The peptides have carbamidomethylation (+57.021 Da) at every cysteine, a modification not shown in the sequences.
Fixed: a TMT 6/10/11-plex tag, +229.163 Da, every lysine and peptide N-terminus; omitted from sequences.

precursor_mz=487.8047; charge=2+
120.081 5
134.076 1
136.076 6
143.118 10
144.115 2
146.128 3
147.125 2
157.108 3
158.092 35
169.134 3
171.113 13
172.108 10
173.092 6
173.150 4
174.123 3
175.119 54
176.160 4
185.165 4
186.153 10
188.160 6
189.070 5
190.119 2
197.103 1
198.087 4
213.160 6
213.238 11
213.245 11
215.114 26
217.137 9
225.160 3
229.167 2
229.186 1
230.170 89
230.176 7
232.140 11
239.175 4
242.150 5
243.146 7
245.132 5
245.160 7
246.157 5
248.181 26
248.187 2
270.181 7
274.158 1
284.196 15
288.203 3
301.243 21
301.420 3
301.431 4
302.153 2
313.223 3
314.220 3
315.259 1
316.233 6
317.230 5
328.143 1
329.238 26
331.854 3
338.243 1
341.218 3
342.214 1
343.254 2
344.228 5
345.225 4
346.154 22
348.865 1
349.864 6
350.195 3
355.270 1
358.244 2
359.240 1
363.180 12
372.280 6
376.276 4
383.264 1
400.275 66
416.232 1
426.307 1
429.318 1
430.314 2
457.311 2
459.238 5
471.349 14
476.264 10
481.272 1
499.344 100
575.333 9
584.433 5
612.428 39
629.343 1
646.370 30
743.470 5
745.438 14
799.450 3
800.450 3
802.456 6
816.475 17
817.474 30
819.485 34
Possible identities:
  VAVIMGR: 99%
Mods: only the fixed ones; Chemical formula: C40[13C]4H80N11[15N]O10S; Calculated mass: 973.5946 Da; Mass error: +0.3 ppm; Explained intensity: 65%; Cleavages seen: 6 of 6; Observed mass: 973.595 Da
Labelled peaks:
ion	m/z
int AV-CO	143.118
y1-H2O	157.108
y1-NH3	158.092
int AV	171.113
y1	175.119
int VI-CO	185.165
int MG	189.070
int VI	213.160
y2-NH3	215.114
int IM-CO	217.137
whole tag	230.170
y2	232.140
int IM	245.132
int AVI	284.196
a1	301.243
int IMG	302.153
b1	329.238
y3-NH3	346.154
y3	363.180
a2	372.280
b2	400.275
y4-NH3	459.238
a3	471.349
y4	476.264
b3	499.344
y5	575.333
a4	584.433
b4	612.428
y6-NH3	629.343
y6	646.370
b5	743.470

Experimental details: The sample was prepared from Mus musculus. The sample: run type: fraction series; material: hippocampus; time: 12 months of age; extract: RIPA-insoluble fraction (8 M urea, 2% SDS); tmt mix: wild type and N40K transgenic; fraction: 29. The protease here was trypsin. The mass spectrometer used was Q Exactive HF, with HCD as the fragmentation method.